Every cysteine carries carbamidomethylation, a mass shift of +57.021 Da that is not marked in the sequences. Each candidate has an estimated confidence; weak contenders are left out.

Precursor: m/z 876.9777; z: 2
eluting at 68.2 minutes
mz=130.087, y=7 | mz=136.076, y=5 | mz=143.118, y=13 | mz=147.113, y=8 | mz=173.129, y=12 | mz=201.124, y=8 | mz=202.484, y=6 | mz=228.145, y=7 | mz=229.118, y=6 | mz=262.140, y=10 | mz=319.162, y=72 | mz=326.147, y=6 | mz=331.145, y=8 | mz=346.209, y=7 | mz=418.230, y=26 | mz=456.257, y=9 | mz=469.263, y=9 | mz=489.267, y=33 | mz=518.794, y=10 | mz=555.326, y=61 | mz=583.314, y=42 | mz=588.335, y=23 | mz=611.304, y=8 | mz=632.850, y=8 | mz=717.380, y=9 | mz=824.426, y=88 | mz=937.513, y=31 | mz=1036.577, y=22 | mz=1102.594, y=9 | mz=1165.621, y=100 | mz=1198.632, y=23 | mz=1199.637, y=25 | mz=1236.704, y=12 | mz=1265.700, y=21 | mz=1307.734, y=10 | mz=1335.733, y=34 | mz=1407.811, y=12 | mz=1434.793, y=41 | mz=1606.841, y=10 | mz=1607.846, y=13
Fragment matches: 147.11 y1, 262.14 y2, 319.16 y3, 418.23 y4, 489.27 y5, 588.34 y6, 717.38 y7, 1198.63 y12, 228.15 b2, 456.26 b4, 555.33 b5, 824.43 b8, 937.51 b9, 469.26 b9(2+), 1036.58 b10, 518.79 b10(2+), 1165.62 b11, 583.31 b11(2+), 632.85 b12(2+), 1335.73 b13, 1434.79 b14, 1606.84 b16, 130.09 y1-NH3, 326.15 b3-NH3, 1307.73 a13, 201.12 DI-CO internal, 229.12 DI internal, 611.30 PGDIVE internal, 1199.64 y12 iso1, 1607.85 b16 iso1
Candidates, best first:
1) ARDIVPGDIVEVAVGDK	confident
Formula: C76H129N21O26; Error: -0.5 ppm; Matched intensity: 88%; Bond coverage: 12 of 16; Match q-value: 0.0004; Observed mass: 1751.941 Da

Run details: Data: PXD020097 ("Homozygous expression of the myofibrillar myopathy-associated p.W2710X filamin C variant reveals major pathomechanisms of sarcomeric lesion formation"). The sample material stems from Mus musculus. Sample details: material: soleus muscle fiber sarcoplasm, laser-microdissected; extract: tryptic digest. Proteins were digested with trypsin. Instrument: Q Exactive.